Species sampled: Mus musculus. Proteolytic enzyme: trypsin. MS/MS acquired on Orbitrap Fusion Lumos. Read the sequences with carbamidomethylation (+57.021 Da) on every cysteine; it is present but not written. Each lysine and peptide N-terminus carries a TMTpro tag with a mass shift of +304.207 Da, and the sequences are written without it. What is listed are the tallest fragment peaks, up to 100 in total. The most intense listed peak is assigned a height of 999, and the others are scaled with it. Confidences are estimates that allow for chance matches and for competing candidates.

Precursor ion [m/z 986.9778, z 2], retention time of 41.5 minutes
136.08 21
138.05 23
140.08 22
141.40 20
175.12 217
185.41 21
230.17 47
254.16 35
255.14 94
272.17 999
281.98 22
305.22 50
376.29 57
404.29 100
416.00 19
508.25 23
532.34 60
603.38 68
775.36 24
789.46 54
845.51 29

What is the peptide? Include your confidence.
{"VQAWYMDESTADPR": 0.99}

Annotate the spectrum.
- 136.08: imm. Y
- 175.12: y1
- 254.16: y2-H2O
- 255.14: y2-NH3
- 272.17: y2
- 305.22: tag ion
- 376.29: a1
- 404.29: b1
- 532.34: b2
- 603.38: b3
- 775.36: y7
- 789.46: b4